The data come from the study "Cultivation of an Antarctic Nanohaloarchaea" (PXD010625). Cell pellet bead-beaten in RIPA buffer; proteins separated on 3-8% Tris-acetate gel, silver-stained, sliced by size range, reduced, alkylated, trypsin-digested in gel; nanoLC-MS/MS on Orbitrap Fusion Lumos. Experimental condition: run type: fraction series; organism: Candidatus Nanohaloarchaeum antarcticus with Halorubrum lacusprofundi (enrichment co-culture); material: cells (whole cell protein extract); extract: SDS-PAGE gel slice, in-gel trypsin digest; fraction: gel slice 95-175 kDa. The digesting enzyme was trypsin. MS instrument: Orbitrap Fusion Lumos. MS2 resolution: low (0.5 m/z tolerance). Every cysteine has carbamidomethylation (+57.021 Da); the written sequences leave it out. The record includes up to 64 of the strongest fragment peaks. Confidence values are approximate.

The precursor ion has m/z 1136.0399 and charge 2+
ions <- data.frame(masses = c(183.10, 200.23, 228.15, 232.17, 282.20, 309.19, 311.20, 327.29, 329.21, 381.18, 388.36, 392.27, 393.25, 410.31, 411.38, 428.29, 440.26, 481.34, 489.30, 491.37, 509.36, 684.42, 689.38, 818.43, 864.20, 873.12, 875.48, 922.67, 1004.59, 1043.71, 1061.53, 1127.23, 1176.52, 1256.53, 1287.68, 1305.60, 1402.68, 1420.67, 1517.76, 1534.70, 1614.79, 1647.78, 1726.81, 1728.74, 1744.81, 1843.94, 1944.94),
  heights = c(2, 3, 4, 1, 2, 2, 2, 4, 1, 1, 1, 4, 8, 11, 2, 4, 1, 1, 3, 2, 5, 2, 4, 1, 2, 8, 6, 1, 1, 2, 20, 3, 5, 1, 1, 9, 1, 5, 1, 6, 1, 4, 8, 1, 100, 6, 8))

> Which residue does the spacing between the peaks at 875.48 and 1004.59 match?
Delta = 129.11; match: glutamate (E) (residue mass 129.04).

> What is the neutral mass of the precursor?
By the relation M = (m/z − 1.00728) × 2, M is 2270.065 Da.

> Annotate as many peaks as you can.
  1744.81 y17+
  1061.53 y11+
  410.31 b4-H2O+
  1305.60 y13+
  1944.94 y19+
  1726.81 y17-H2O+
  873.12 y17++
  1534.70 y15+
  1843.94 y18+
  875.48 y9+
  1176.52 y12+
  509.36 b5-H2O+
  1420.67 y14+
  228.15 b2+
  428.29 b4+
  689.38 y7+
  1647.78 y16+
  327.29 b3+
  1127.23 p-H2O++
  489.30 y5+
  200.23 a2+
  1043.71 y11-H2O+
  309.19 b3-H2O+
  388.36 y4+
  818.43 y8+
  232.17 y2+
  1004.59 y10+

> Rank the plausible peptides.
{"QVVTVPLNDEDGEGEAETGVGR": 0.99}

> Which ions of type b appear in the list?
b2, b3 and b4.

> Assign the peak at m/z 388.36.
m/z 388.36 represents y4+, namely the last 4 residues (GVGR), charge 1+.

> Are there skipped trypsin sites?
Missed cleavages: none.